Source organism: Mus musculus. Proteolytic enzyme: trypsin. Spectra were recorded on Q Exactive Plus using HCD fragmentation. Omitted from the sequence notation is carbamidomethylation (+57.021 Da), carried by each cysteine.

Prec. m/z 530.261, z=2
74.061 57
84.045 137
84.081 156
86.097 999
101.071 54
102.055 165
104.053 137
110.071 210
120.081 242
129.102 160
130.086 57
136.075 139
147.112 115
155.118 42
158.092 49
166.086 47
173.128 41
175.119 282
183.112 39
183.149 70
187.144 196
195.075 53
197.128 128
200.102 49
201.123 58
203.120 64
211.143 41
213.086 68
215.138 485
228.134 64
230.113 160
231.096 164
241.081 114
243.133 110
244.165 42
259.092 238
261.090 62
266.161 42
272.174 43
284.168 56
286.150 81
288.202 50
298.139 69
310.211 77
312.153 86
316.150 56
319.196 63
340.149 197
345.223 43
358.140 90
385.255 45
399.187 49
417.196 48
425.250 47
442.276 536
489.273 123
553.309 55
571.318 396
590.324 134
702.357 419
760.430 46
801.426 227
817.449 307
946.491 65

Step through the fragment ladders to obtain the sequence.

The precursor is at m/z 530.261, its charge is 2+, and its neutral mass is 1058.507 Da.

Reading from the C-terminal end, the y series starts at water plus a proton (19.018):
y1 175.119: +156.101 = R
y2 288.202: +113.083 = L/I
y3 385.255: +97.053 = P
y4 442.276: +57.021 = G
y5 571.318: +129.042 = E
y6 702.357: +131.039 = M
y7 801.426: +99.069 = V
Step from the last y ion to MH+: 258.09 = maybe E + E

Sequence with mass gaps: <258.09>VMEGPLR. Read L as L or I.

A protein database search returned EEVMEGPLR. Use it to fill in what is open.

EE weighs 258.085, for the gap of 258.09.
The whole peptide comes to 1058.507 Da, against 1058.507 measured.

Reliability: 0.99
Labelled peaks:
175.119  y1
288.202  y2
385.255  y3
442.276  y4
571.318  y5
702.357  y6
801.426  y7
259.092  b2
158.092  y1-NH3
425.250  y4-NH3
553.309  y5-H2O
241.081  b2-H2O
340.149  b3-H2O
102.055  a1
231.096  a2
183.149  int. PL-CO
211.143  int. PL
261.090  int. ME
84.045  imm(E-H2O)
86.097  imm(L/I)
104.053  imm(M)